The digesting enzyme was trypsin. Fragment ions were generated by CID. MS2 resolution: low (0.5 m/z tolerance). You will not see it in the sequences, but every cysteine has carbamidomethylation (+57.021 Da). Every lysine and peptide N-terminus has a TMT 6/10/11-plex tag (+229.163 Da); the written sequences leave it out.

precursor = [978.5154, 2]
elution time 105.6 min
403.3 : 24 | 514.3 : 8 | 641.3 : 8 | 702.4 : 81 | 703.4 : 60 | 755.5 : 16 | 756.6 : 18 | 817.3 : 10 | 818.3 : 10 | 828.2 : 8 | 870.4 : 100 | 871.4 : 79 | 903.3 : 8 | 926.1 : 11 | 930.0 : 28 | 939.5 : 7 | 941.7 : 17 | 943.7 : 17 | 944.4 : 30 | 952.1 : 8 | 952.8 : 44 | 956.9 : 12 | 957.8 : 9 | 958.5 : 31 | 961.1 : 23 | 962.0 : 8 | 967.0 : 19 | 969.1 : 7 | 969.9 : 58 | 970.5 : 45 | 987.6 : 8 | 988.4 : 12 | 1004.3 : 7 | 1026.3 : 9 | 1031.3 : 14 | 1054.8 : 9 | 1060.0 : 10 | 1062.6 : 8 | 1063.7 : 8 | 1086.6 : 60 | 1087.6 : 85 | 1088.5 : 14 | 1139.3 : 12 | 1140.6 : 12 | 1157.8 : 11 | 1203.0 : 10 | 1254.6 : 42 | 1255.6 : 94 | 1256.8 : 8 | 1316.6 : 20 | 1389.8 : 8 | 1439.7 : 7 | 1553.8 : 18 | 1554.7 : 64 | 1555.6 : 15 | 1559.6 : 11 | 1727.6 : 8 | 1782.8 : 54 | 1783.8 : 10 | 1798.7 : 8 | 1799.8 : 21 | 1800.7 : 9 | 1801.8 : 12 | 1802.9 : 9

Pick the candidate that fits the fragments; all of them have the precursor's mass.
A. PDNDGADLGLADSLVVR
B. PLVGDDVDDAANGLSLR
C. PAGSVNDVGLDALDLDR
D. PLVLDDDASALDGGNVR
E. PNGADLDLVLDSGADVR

Best fit: C
How many b and y ions does each candidate match? 2 for A, 1 for B, 14 for C, 0 for D and 1 for E.

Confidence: 0.99
Fragment annotation: 403.3 y(3); 514.3 a(4); 641.3 b(5); 702.4 y(6); 755.5 b(6); 817.3 y(7); 870.4 b(7); 969.9 p-H2O 2+; 987.6 y(9); 1026.3 b(9); 1086.6 y(10); 1254.6 b(11); 1553.8 b(14)